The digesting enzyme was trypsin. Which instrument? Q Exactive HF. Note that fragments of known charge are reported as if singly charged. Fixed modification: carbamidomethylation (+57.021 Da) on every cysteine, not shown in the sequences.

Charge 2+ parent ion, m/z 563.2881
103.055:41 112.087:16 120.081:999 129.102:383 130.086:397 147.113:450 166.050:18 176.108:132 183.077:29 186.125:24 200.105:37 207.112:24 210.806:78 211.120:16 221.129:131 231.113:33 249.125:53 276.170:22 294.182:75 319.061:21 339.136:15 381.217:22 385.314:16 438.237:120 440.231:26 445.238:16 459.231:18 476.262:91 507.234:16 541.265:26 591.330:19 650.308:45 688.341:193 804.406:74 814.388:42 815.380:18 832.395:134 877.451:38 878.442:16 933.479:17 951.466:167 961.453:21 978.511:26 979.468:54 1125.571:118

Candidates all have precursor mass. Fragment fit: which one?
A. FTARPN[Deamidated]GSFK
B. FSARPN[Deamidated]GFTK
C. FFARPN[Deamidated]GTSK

Answer A: FTARPN[Deamidated]GSFK. How many b and y ions match? 12 for A, 3 for B and 4 for C.

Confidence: 0.99
Marked peaks: 112.087 Imm-R-NH3; 120.081 Imm-F; 129.102 y1-H2O; 130.086 y1-NH3; 147.113 y1; 221.129 a2; 231.113 b2-H2O; 249.125 b2; 276.170 y2-H2O; 294.182 y2; 381.217 y3; 438.237 y4; 459.231 b4-NH3; 476.262 b4; 650.308 y6; 688.341 b6; 804.406 a8; 814.388 b8-H2O; 815.380 b8-NH3; 832.395 b8; 877.451 y8; 951.466 a9; 961.453 b9-H2O; 978.511 y9; 979.468 b9; 1125.571 precursor